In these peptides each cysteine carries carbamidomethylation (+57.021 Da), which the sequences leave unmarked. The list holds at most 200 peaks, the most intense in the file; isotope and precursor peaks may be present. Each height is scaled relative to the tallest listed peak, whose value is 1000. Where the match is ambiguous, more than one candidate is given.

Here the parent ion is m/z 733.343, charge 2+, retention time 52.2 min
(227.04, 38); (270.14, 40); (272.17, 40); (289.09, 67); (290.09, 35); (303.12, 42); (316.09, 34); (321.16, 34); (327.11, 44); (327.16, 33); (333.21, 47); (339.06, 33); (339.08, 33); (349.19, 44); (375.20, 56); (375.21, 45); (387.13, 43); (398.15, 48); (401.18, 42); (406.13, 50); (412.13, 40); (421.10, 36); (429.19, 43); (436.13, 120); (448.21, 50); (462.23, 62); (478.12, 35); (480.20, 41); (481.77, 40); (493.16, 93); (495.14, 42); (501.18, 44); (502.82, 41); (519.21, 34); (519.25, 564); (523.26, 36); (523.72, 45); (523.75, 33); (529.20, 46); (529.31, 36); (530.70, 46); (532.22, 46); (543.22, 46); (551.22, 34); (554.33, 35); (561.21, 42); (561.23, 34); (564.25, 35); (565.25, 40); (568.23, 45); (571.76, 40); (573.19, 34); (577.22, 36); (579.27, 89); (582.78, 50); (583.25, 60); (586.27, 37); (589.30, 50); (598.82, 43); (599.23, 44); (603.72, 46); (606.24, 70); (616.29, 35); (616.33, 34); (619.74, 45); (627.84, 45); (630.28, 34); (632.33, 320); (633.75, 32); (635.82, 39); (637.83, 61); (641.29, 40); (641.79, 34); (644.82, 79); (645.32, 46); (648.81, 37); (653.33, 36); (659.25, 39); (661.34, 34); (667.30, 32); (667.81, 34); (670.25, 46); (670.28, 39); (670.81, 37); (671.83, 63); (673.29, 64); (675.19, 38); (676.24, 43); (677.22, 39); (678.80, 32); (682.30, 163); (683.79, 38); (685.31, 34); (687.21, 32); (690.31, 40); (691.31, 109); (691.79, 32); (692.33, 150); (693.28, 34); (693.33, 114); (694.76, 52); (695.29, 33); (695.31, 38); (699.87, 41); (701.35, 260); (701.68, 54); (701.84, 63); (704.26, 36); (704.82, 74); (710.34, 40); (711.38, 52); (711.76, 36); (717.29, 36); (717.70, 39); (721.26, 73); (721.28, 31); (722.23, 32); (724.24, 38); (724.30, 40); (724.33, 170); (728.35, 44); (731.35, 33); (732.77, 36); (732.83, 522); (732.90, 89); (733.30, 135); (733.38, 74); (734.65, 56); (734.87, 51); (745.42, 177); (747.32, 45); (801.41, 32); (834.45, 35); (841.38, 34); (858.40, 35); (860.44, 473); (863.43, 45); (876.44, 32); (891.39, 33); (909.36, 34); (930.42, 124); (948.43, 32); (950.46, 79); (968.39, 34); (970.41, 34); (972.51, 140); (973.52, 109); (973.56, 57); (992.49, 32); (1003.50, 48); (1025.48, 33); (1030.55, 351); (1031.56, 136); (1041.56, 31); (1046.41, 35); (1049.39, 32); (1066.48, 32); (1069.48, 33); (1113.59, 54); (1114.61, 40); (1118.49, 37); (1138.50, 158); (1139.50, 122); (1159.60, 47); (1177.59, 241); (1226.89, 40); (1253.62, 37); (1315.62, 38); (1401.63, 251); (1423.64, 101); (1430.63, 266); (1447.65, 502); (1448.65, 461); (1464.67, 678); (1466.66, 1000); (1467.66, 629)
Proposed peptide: CQM(ox)GLDLLGSAER, almost certain, 99%
Modified residues: oxidation on M3; Elemental formula: C58H100N18O22S2; Theoretical neutral mass: 1464.6701 Da; Bonds covered: 9 of 12; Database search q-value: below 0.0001; Order taken from the database: G4-L5, A11-R13
Labelled peaks: b2 (289.09), y3 (375.20), b3 (436.13), y4 (462.23), y5 (519.25), y11^2 (589.30), b5 (606.24), y6 (632.33), y12-17^2 (644.82), y12-17^2 M+1 (645.32), y12^2 (653.33), b6 (721.26), precursor-18^2 (724.33), y7 (745.42), y8 (860.44), b8-17 (930.42), y10 (1030.55), y10 M+1 (1031.56), y11-64 (1113.59), y11-18 (1159.60), y11 (1177.59)

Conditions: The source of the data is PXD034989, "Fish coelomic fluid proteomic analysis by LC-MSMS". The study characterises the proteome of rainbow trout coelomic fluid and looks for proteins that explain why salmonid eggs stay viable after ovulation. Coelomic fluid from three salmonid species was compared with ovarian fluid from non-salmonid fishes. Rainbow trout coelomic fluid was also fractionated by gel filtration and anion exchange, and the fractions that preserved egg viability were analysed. Proteins were cut into peptides with trypsin. Measured on timsTOF Pro.